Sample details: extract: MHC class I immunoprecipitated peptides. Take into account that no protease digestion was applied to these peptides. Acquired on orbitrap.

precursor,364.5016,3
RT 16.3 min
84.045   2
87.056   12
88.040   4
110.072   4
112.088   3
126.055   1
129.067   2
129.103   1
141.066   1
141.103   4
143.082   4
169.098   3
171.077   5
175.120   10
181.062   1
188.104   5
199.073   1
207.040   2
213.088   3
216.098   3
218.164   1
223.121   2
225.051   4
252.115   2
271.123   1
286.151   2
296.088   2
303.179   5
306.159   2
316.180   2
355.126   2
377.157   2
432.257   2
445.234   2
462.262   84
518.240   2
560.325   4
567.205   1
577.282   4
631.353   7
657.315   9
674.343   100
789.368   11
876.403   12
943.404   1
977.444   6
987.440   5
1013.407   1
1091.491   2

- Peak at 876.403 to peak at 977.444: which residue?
  Subtraction gives 101.041, which matches the residue mass of threonine (T) (101.048).

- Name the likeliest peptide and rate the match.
  - NTSDPDMRR [99%]

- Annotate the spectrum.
  * 87.056 = a1+
* 88.040 = immonium D
* 112.088 = immonium R-NH3
* 175.120 = y1+
* 188.104 = a2+
* 199.073 = b2-NH3+
* 213.088 = internal DP
* 216.098 = b2+
* 223.121 = y3-NH3++
* 445.234 = y3-NH3+
* 462.262 = y3+
* 577.282 = y4+
* 657.315 = y5-NH3+
* 674.343 = y5+
* 789.368 = y6+
* 876.403 = y7+
* 977.444 = y8+
* 1091.491 = p+

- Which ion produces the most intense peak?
  The m/z 674.343 peak is y5+, meaning the last 5 residues (PDMRR), charge 1+.